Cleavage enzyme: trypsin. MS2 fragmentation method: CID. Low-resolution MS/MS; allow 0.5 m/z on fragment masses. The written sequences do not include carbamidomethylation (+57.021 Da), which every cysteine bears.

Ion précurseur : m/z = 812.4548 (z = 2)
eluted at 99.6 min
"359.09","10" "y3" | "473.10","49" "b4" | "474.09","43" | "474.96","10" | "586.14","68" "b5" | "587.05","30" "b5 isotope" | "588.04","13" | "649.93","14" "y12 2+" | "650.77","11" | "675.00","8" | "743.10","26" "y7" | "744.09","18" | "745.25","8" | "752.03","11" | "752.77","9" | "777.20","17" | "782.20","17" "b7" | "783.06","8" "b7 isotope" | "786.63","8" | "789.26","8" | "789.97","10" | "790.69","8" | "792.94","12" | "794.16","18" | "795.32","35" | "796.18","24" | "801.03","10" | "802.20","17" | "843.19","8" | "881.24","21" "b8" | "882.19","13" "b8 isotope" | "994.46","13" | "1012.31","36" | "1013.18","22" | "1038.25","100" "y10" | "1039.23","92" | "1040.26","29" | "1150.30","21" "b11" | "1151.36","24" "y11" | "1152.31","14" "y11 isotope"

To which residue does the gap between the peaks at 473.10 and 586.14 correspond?
Here the gap is 113.04, a match for leucine or isoleucine (L/I) with its residue mass of 113.08.

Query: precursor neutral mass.
That works out to 1622.895 Da: (m/z − 1.00728) × 2.

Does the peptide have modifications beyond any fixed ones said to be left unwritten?
Affirmative: cyclisation to pyroglutamate on the N-terminus.

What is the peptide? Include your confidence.
[-17.0265]-QTIFLPVVGLVDPDK
Conf.: almost certain, 99%
Lower-ranked matches: nothing close

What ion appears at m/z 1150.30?
m/z 1150.30 is labelled b11, which refers to the first 11 residues (QTIFLPVVGLV), charge 1+.

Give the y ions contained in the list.
y3, y7, y10, y11 and y12.

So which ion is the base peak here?
The ion at m/z 1038.25 is y10, corresponding to the last 10 residues (PVVGLVDPDK), charge 1+.

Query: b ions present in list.
b4, b5, b7, b8 and b11.